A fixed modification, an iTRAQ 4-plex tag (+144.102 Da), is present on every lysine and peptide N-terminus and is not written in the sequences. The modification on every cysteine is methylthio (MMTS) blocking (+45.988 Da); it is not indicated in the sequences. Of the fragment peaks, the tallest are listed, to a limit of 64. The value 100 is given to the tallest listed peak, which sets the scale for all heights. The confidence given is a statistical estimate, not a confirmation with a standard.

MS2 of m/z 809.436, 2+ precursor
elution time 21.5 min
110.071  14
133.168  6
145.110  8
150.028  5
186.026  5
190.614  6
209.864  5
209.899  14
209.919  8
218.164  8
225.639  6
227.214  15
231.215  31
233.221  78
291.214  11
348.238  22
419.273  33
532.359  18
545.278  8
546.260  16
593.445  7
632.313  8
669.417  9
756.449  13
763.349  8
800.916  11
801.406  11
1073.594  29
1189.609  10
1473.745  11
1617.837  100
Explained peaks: {"291.21": "y_1", "348.24": "y_2", "419.27": "y_3", "532.36": "y_4", "669.42": "y_5", "756.45": "y_6", "1073.59": "y_9", "545.28": "b_4", "632.31": "b_5", "763.35": "b_6", "218.16": "a_1", "800.92": "p-NH3++", "110.07": "imm. H", "145.11": "intact tag"}
Likeliest peptide: TNANSMVSHIAGK (very strong, 99%)
PTMs: only the fixed ones
Theoretical neutral mass: 1616.8548 Da
Bond coverage: 9 of 12
Observed mass: 1616.857 Da

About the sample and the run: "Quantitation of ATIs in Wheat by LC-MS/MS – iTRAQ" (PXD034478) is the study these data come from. The study's record names Triticum aestivum and Triticum turgidum subsp. durum. The sample: material: wholemeal flour (grain); extract: total extractable protein (50% 1-propanol, Tris-HCl, DTT), tryptic peptides; itraq mix: control cultivar (114, 116) and ATI-silenced line (115, 117). Enzymatic digestion was performed using trypsin. Acquired on Q Exactive HF.